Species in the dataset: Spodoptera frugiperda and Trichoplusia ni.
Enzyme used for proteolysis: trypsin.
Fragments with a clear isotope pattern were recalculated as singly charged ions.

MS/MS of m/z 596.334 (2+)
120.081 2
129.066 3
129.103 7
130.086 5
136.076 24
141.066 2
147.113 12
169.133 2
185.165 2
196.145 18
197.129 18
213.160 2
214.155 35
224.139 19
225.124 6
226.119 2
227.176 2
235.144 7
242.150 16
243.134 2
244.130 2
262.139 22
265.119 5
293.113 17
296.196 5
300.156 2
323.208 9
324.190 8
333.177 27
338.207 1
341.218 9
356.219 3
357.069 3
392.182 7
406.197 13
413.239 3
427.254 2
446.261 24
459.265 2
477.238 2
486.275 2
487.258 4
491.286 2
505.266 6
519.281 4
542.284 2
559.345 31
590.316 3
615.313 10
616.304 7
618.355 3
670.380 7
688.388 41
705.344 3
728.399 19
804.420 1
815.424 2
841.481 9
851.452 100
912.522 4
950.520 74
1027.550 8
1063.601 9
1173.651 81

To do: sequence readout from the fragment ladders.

Precursor m/z 596.334, charge 2+, neutral mass 1190.653 Da.

The y series is read from the C-terminus and starts from water plus a proton (19.018):
y1 147.113: +128.095 = K
y2 262.139: +115.026 = D
y3 333.177: +71.038 = A
y4 446.261: +113.084 = L/I
y5 559.345: +113.084 = L/I
y6 688.388: +129.043 = E
y7 851.452: +163.064 = Y
y8 950.520: +99.068 = V
y9 1063.601: +113.081 = L/I
Remainder from the last y ion to MH+: 128.06 = Q

b series read N-terminus first; origin at a proton (1.007):
b2 242.150: +241.143 = maybe L/I + Q; order not shown
b3 341.218: +99.068 = V

Peptide: QLVYELLADK | calculated mass: 1190.655 Da. Telling L from I takes more than these masses.

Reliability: secure
Peaks accounted for:
y1-H2O	129.103
y1-NH3	130.086
immonium Y	136.076
y1	147.113
int LV-CO	185.165
int LV	213.160
a2	214.155
b2-H2O	224.139
b2-NH3	225.124
int LL	227.176
b2	242.150
int EL	243.134
y2-H2O	244.130
y2	262.139
int YE-CO	265.119
int YE	293.113
int LAD	300.156
b3-H2O	323.208
b3-NH3	324.190
y3	333.177
int ELL-H2O	338.207
b3	341.218
int ELL	356.219
int VYE	392.182
int YEL	406.197
int LLAD	413.239
int ELLA	427.254
y4	446.261
b4-H2O	486.275
b4-NH3	487.258
int LVYE	505.266
int YELL	519.281
y5	559.345
b5-H2O	615.313
b5-NH3	616.304
y6-H2O	670.380
y6	688.388
b6-H2O	728.399
b7-H2O	841.481
y7	851.452
b8-H2O	912.522
y8	950.520
b9-H2O	1027.550
y9	1063.601